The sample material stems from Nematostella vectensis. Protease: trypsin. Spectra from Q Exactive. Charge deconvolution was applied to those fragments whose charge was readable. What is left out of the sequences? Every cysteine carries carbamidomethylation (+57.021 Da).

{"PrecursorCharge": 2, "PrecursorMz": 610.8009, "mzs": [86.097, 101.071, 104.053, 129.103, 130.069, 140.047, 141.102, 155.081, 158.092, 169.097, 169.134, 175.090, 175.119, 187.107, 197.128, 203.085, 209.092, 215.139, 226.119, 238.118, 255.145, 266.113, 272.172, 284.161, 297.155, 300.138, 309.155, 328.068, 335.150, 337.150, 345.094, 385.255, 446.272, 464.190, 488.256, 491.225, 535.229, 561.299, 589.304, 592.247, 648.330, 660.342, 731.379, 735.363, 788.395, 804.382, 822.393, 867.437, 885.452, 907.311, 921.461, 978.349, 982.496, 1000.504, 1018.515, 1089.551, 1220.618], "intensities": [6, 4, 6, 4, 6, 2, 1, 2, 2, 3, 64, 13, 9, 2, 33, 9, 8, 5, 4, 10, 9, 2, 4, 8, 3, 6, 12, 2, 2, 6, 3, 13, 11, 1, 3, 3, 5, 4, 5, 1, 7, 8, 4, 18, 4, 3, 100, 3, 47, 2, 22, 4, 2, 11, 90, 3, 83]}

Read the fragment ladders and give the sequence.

With a charge of 2+, the precursor at m/z 610.8009 amounts to 1219.587 Da as a neutral molecule.

The y series goes from the C-terminus, and its starting value is water plus a proton (19.018):
y1 175.119: +156.101 = R
y? 446.272: +271.153 = a gap, not read here
y? 561.299: +115.027 = D
y? 648.330: +87.031 = S
y? 735.363: +87.033 = S
y? 822.393: +87.030 = S
y? 921.461: +99.068 = V
y? 1018.515: +97.054 = P
y? 1089.551: +71.036 = A
Taking the last y ion from MH+ leaves 131.04 = M

From the N-terminus, the b series, with one proton (1.007) as its origin:
b2 203.085: +202.078 = a gap consistent with A + M, or D + S, or T + T
b3 300.138: +97.053 = P

These singly charged ions give only part of the sequence: MAPVSSSD[271.153]R.

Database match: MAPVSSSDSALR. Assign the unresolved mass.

SAL accounts for the 271.153 gap (calc. 271.153).
Total: 1219.587 Da calculated, 1219.587 Da from the precursor.

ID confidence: 0.99
Ions assigned:
86.097,immonium L/I
104.053,immonium M
141.102,int(AP-CO)
158.092,y_1-NH3
169.097,int(AP)
169.134,int(PV-CO)
175.090,a_2
175.119,y_1
187.107,int(VS)
197.128,int(PV)
203.085,b_2
284.161,int(PVS)
300.138,b_3
446.272,y_4
561.299,y_5
648.330,y_6
735.363,y_7
804.382,y_8-H2O
822.393,y_8
921.461,y_9
1000.504,y_10-H2O
1018.515,y_10
1089.551,y_11